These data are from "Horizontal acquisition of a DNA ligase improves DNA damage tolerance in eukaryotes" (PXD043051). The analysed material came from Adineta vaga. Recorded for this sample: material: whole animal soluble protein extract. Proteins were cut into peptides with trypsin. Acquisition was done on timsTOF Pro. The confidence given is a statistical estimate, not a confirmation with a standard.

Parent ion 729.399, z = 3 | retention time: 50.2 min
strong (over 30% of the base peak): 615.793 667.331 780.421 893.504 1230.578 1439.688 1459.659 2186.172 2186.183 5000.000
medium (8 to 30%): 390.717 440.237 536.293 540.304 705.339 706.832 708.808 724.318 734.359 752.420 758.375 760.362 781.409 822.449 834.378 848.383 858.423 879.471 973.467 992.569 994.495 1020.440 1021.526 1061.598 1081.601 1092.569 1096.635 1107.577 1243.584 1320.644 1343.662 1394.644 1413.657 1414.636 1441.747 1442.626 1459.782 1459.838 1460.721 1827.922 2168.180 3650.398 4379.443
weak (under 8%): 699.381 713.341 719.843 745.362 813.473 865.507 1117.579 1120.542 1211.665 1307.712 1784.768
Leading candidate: LREHMIIVSLDGPDHNVIK 0.99
Mods: none | Elemental formula: C96H160N28O28S | Theoretical neutral mass: 2185.1678 Da | Share of listed intensity explained: 28% | Order not shown by the fragments: L1-H4, P13-N16, V17-K19
Identified fragments: b6++ (390.717), y8++ (440.237), b4+ (536.293), b9++ (540.304), b5+ (667.331), a6+ (752.420), b6+ (780.421), y7+ (822.449), a7+ (865.507), y8+ (879.471), b7+ (893.504), b8+ (992.569), y9+ (994.495), b9-H2O+ (1061.598), y10+ (1107.577), b11+ (1307.712), b16+ (1827.922), precursor+ (2186.172)